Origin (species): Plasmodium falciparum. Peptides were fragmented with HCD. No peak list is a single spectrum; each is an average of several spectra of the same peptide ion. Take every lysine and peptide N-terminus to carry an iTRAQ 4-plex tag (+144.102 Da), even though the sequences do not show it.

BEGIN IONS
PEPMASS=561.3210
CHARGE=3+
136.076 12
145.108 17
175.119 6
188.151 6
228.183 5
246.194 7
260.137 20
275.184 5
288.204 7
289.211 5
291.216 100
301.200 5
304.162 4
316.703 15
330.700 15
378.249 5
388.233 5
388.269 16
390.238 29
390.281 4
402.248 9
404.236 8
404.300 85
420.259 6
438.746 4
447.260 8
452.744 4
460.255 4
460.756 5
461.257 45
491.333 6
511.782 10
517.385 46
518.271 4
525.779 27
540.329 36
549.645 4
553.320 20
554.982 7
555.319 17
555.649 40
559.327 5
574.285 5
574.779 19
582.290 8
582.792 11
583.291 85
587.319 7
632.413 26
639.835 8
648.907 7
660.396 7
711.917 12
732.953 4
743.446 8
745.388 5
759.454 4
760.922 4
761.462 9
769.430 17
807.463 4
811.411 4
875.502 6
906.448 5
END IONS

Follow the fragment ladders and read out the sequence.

The precursor appears at m/z 561.3210 with charge 3+; its neutral mass is 1680.941 Da.

For the y series, read from the C-terminus and start from water plus a proton (19.018):
y1 291.216: +272.198 = K(+144.10)
y2 404.300: +113.084 = L/I
y3 517.385: +113.085 = L/I
y4 632.413: +115.028 = D
y5 761.462: +129.049 = E
y6 875.502: +114.040 = N
Remaining mass between the last y ion and MH+: 806.45 = an open gap

b series, read from the N-terminus, starting from a proton (1.007):
b1 260.137: +259.130 = D with the terminal +144.10
b3 660.396: +400.259 = tentatively K(+144.10) + Q, order unknown
b4 807.463: +147.067 = F

The steps fix D[400.259]FNEDLLK, where a mass stands for residues that they leave open. L stands for leucine or isoleucine, which have the same mass.

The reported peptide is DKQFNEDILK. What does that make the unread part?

400.259 Da is K(+144.10)Q, whose residues add up to 400.256.
Total: 1680.941 Da calculated, 1680.941 Da from the precursor.

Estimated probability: 99%
Peaks accounted for: [(291.216, "y1"), (404.300, "y2"), (517.385, "y3"), (632.413, "y4"), (761.462, "y5"), (875.502, "y6"), (711.917, "y9(2+)"), (260.137, "b1"), (660.396, "b3"), (330.700, "b3(2+)"), (807.463, "b4"), (404.236, "b4(2+)"), (461.257, "b5(2+)"), (525.779, "b6(2+)"), (583.291, "b7(2+)"), (639.835, "b8(2+)"), (743.446, "y5-H2O"), (452.744, "b5-NH3(2+)"), (574.285, "b7-H2O(2+)"), (574.779, "b7-NH3(2+)"), (555.319, "precursor-H2O(3+)"), (555.649, "precursor-NH3(3+)"), (145.108, "cleaved tag")]